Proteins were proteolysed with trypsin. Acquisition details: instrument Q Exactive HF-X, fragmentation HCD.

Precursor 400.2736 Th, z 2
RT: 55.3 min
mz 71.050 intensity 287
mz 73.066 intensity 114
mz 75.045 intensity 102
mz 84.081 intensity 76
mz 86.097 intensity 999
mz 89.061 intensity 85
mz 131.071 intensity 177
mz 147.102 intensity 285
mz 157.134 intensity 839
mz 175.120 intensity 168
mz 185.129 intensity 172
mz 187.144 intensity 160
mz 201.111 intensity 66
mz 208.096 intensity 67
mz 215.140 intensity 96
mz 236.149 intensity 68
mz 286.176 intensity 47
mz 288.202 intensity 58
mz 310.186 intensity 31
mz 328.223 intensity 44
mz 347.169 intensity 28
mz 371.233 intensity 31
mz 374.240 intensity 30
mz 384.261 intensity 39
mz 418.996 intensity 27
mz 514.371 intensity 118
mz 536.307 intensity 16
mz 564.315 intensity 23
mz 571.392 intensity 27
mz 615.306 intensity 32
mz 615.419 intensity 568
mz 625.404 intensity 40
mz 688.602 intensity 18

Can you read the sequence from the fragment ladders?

Taking the precursor at m/z 400.2736 with its charge of 2+, we get a neutral mass of 798.533 Da.

y ladder (C-terminus first), start = water + proton (19.018):
y1 175.120: +156.102 = R
y2 288.202: +113.082 = L/I
y4 514.371: +226.169 = a gap consistent with L/I + L/I
y5 615.419: +101.048 = T
From: last y ion; to: whole peptide (MH+); difference: 184.12 = perhaps A + L/I (order unknown)

Stepping through the b ions from the N-terminus, beginning from a proton (1.007):
b2 185.129: +184.122 = perhaps A + L/I (order unknown)
b3 286.176: +101.047 = T

Reading, N- to C-terminus: [184.122 Da]T[226.169 Da]LR (unresolved stretches are given as masses). Read L as L or I.

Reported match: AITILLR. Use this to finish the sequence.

Gap 184.122 -> AI (184.121)
Gap 226.169 -> IL (226.168)
Its calculated mass is 798.533 Da, and the precursor gives 798.533.

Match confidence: very likely
Annotated peaks: [(175.120, "y(1)+"), (288.202, "y(2)+"), (514.371, "y(4)+"), (615.419, "y(5)+"), (185.129, "b(2)+"), (286.176, "b(3)+"), (384.261, "y(3)-NH3+"), (157.134, "a(2)+"), (187.144, "int. IT-CO"), (215.140, "int. IT"), (328.223, "int. ITI"), (86.097, "imm L/I")]